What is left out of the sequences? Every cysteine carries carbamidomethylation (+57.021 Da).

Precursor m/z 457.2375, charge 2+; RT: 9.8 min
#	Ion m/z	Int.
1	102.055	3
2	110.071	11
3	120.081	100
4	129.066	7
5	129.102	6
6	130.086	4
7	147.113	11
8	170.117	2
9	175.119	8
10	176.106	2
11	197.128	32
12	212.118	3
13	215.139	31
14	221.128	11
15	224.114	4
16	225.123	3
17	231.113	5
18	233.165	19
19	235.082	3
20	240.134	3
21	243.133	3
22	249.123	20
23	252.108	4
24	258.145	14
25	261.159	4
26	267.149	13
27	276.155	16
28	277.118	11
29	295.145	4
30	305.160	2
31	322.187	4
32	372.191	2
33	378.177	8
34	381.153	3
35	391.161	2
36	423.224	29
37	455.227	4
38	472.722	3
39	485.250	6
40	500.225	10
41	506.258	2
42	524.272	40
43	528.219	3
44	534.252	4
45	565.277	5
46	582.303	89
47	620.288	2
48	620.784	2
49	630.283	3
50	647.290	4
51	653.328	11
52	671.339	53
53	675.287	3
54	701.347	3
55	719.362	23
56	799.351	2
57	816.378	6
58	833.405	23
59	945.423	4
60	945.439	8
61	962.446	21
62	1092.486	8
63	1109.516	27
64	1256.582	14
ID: EIFTFEK
Posterior probability: 0.99
Bonds covered: 5 of 6
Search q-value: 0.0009
Order taken from the database: E1-I2
Explained peaks:
- a1+, 102.06
- Imm-F, 120.08
- y1-H2O+, 129.10
- y1-NH3+, 130.09
- y1+, 147.11
- a2+, 215.14
- internal FT-CO, 221.13
- b2-H2O+, 225.12
- internal FT-H2O, 231.11
- internal IF-CO, 233.17
- b2+, 243.13
- internal FT, 249.12
- y2-H2O+, 258.15
- internal IF, 261.16
- y2+, 276.16
- internal FE, 277.12
- b3-H2O+, 372.19
- y3+, 423.22
- y4-H2O+, 506.26
- y4+, 524.27
- y5-H2O+, 653.33
- y5+, 671.34

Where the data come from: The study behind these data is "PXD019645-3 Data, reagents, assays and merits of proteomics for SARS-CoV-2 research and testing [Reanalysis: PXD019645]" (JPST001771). Sample conditions: material: cells. The proteins underwent trypsin digestion. The instrument in this experiment was Orbitrap Fusion Lumos.